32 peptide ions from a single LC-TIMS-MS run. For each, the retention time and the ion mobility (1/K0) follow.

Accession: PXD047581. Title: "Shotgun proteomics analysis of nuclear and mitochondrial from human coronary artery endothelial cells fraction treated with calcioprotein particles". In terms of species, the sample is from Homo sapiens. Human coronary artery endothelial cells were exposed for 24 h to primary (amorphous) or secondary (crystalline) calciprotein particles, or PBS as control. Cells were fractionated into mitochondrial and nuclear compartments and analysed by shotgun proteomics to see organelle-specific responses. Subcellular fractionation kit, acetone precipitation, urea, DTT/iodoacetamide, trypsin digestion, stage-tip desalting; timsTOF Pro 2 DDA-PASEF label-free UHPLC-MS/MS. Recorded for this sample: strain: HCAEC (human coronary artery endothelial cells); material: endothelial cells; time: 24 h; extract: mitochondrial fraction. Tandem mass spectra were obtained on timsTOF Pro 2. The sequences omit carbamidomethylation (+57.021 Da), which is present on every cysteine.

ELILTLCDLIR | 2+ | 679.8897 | 50.3 min | 0.981
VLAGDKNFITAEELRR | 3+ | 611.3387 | 23.5 min | 0.880
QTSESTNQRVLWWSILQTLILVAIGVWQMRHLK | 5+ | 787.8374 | 54.5 min | 0.973
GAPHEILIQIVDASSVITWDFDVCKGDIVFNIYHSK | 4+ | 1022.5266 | 52.4 min | 1.198
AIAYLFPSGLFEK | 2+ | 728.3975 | 48.0 min | 1.000
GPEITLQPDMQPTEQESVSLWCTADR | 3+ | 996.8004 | 43.9 min | 1.046
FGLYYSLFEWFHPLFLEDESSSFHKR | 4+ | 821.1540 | 52.4 min | 1.039
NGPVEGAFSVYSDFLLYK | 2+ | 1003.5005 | 50.4 min | 1.185
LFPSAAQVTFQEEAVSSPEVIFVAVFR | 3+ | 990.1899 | 53.7 min | 1.210
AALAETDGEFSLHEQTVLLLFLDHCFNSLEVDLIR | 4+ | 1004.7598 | 53.6 min | 1.175
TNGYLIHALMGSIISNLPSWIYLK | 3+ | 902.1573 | 53.9 min | 1.030
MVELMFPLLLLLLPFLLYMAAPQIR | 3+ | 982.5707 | 54.9 min | 1.223
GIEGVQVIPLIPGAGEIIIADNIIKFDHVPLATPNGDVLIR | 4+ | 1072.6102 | 53.5 min | 1.268
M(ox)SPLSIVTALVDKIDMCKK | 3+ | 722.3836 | 50.4 min | 0.949
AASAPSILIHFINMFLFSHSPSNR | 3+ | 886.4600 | 53.5 min | 1.104
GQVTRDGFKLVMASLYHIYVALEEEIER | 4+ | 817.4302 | 54.0 min | 0.916
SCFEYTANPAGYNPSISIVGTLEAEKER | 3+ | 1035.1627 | 42.3 min | 1.091
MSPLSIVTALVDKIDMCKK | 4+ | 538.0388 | 51.7 min | 0.805
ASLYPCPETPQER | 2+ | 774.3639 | 20.2 min | 1.015
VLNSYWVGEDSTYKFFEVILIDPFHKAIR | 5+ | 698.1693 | 51.8 min | 0.936
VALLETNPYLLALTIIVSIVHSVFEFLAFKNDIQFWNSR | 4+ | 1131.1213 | 54.9 min | 1.254
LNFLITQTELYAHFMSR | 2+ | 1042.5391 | 51.7 min | 1.259
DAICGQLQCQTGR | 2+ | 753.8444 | 15.9 min | 0.974
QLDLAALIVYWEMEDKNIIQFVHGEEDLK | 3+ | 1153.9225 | 54.0 min | 1.290
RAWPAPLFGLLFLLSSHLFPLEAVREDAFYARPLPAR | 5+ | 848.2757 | 54.4 min | 1.059
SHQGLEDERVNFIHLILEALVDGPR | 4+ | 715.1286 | 52.5 min | 0.897
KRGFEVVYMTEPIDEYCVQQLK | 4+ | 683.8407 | 37.9 min | 0.934
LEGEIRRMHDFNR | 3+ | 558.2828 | 13.9 min | 0.781
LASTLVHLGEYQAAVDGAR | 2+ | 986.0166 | 32.1 min | 1.197
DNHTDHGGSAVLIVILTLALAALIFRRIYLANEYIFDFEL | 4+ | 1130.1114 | 54.7 min | 1.069
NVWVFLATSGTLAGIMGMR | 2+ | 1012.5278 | 53.3 min | 1.323
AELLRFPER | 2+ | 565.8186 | 23.3 min | 0.859